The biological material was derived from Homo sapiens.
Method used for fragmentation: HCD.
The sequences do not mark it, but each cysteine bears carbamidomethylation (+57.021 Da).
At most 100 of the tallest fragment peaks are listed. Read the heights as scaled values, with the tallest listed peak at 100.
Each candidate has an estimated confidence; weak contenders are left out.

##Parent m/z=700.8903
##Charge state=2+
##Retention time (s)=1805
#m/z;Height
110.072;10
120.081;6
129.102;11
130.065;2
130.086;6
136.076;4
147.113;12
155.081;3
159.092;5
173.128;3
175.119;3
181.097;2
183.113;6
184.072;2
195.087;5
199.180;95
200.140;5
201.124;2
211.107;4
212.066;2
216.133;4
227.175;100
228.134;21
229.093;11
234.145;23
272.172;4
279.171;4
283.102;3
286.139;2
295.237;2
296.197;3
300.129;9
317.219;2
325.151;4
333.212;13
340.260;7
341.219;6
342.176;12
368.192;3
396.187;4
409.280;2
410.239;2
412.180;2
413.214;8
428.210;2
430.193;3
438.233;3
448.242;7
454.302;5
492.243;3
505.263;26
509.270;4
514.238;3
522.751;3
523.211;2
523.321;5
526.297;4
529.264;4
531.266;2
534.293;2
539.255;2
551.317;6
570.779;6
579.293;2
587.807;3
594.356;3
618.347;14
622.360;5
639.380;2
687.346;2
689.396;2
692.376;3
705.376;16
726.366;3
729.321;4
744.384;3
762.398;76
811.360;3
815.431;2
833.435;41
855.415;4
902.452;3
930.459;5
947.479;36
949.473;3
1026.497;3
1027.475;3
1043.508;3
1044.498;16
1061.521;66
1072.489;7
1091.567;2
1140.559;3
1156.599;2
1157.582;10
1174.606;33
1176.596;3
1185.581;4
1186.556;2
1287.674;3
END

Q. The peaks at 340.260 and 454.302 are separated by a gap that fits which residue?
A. Between the peaks lies a gap of 114.042, matching asparagine (N), for which the residue mass is 114.043.

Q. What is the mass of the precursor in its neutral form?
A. 1399.766 Da, which is the difference m/z − 1.00728 multiplied by 2.

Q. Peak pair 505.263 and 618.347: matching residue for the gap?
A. Peak-to-peak difference 113.084; matches leucine or isoleucine (L/I), residue mass 113.084.

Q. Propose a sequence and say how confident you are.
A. {"LLINNAGSLGDVSK": "firm, 99%"}

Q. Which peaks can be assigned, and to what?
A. b2 (227.175), a2 (199.180), y8 (762.398), y11 (1061.521), y9 (833.435), y10 (947.479), y12 (1174.606), y5 (505.263), y2 (234.145), internal IN (228.134), y7 (705.376), y11-17 (1044.498), y6 (618.347), y3 (333.212), y1 (147.113), internal INN (342.176), y1-18 (129.102), internal NN (229.093), y12-17 (1157.582), internal NNA (300.129), internal INNA (413.214), b3 (340.260), y4 (448.242), internal LIN (341.219), internal SL-18 (183.113), b5-17 (551.317), y1-17 (130.086), b6-17 (622.360), y10-17 (930.459), internal IN-28 (200.140), b4 (454.302), y2-18 (216.133), y8-18 (744.384), internal SL-28 (173.128), precursor-17^2 (692.376), y11-18 (1043.508), y12^2 (587.807), y11-17^2 (522.751), b6 (639.380), y12-17^2 (579.293), internal LGD (286.139), y11^2 (531.266), y9-18 (815.431), y12-18 (1156.599), internal SL (201.124)